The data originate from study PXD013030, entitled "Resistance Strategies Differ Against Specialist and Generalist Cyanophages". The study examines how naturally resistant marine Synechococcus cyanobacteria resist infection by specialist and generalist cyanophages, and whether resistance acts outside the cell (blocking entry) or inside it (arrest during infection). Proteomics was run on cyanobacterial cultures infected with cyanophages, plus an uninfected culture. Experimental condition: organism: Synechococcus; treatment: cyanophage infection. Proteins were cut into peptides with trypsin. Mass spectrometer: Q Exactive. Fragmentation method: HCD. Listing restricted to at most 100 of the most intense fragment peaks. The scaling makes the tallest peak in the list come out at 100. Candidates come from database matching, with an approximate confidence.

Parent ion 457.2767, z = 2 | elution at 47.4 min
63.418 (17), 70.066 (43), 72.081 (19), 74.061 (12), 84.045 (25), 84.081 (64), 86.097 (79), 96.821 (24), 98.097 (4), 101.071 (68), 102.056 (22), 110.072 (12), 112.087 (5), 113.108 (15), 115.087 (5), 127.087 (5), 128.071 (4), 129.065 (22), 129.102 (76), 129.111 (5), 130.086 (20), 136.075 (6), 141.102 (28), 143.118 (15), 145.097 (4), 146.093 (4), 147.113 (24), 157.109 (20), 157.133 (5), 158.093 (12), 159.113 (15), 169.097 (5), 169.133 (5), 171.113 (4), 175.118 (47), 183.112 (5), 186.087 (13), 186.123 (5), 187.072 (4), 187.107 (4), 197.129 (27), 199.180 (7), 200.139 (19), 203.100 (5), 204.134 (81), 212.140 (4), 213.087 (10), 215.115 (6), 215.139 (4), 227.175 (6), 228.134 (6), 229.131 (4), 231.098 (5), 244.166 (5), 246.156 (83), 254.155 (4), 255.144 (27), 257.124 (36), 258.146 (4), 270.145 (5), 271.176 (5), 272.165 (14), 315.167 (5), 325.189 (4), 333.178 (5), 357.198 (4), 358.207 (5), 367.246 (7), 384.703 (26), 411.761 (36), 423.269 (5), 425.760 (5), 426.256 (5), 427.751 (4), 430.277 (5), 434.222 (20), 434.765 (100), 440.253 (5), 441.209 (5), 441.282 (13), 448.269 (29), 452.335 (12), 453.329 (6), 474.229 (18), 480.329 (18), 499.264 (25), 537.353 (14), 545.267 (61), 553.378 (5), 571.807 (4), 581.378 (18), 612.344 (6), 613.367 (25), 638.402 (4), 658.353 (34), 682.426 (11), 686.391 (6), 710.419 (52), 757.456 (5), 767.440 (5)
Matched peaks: y1 +K = 147.113; y2 +E[+57.0215] = 333.178; y3 +T = 434.222; y6 +PLI = 757.456; b3 +RPL = 367.246; b4 +I = 480.329; b5 +T = 581.378; b6 +E[+57.0215] = 767.440; y1-H2O = 129.102; y1-NH3 = 130.086; y2-H2O = 315.167; a1 = 129.111; a4 = 452.335; precursor-H2O++ = 448.269; immonium P = 70.066; immonium T = 74.061; immonium K-NH3 = 84.081; immonium L/I = 86.097; immonium R-NH3 = 112.087
Proposed peptide: RPLITE[+57.0215]K (confidence 0.30); else RPLITEK[+57.0215] (confidence 0.15)
The peaks do not settle the modification site.
Neutral mass: 912.539 Da